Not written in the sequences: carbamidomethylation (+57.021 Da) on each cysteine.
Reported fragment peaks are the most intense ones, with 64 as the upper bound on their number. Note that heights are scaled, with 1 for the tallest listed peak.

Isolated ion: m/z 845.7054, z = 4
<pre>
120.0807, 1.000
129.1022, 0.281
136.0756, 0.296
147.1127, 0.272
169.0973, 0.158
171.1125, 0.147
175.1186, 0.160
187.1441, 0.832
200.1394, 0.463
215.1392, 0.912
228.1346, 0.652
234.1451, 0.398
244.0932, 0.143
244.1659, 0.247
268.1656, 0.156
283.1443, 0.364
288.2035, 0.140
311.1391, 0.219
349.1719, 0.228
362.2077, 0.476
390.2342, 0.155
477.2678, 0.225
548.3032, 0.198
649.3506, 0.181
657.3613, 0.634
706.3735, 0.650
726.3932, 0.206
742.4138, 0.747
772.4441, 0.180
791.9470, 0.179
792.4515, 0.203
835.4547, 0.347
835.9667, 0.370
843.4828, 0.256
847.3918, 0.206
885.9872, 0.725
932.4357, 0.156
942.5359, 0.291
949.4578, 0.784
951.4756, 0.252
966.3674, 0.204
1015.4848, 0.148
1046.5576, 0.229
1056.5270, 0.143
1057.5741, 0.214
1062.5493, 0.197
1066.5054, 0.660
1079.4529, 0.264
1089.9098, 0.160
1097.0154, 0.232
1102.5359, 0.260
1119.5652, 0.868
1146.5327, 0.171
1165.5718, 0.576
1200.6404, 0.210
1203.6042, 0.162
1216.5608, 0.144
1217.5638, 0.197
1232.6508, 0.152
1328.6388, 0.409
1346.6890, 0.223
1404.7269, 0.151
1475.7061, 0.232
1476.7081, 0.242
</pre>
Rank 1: IGETIYRLGMTNFLTSVGLPAVPQMVYRPR, 0.90
Mods: none
Molecular formula: C153H247N41O41S2
Precursor error: -0.6 ppm
Share of listed intensity explained: 25%
Bond coverage: 8 of 29
Observed mass: 3378.792 Da
Order not fixed by the main ion series: I1-G2, E3-F13, T15-S16, G18-L19, P20-V22, P23-P29
Annotated peaks: 120.08 = imm F; 742.41 = y13++; 885.99 = y16++; 657.36 = y11++; 362.21 = internal-FLT; 136.08 = imm Y; 942.54 = y17++; 1046.56 = y8; 792.45 = y14++ isotope; 791.95 = y14++; 175.12 = y1; 268.17 = internal-GLP; 171.11 = b2

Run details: Digestion protease: trypsin. These are HCD spectra acquired on Orbitrap Exploris 480.